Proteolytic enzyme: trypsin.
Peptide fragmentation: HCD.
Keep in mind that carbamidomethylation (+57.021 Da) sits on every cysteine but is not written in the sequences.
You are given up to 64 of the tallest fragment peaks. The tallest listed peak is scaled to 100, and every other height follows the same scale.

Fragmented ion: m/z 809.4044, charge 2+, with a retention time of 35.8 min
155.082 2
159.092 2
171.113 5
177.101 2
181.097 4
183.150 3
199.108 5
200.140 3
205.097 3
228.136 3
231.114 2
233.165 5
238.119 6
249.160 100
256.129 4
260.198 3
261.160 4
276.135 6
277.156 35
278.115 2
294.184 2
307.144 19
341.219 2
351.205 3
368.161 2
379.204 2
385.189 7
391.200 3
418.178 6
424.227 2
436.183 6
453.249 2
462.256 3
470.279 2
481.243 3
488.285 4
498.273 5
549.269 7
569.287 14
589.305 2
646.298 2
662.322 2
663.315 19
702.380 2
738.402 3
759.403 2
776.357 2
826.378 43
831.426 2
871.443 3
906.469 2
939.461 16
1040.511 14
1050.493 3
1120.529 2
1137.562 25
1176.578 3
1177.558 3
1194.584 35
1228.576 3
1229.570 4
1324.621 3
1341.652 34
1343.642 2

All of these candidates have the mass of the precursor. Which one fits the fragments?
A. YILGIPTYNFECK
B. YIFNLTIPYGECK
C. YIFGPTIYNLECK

Answer: C
For the b and y ions, the match counts are 5 for A, 6 for B and 14 for C.

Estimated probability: 99%
Matched peaks:
y2: 307.144
y3: 436.183
y4: 549.269
y5: 663.315
y6: 826.378
y7: 939.461
y8: 1040.511
y9: 1137.562
y9^2: 569.287
y10: 1194.584
y11: 1341.652
b2: 277.156
b3: 424.227
b4: 481.243
y3-H2O: 418.178
y9-NH3: 1120.529
y10-H2O: 1176.578
y10-NH3: 1177.558
y11-NH3: 1324.621
y11-H2O^2: 662.322
a2: 249.160
a4: 453.249
internal-GP: 155.082
internal-PT-CO: 171.113
internal-FG-CO: 177.101
internal-PT-H2O: 181.097
internal-PT: 199.108
internal-NL-CO: 200.140
internal-FG: 205.097
internal-NL: 228.136
internal-IF-CO: 233.165
internal-GPT-H2O: 238.119
internal-GPT: 256.129
internal-IF: 261.160
internal-YN: 278.115
internal-IYN: 391.200
internal-PTIYNL: 702.380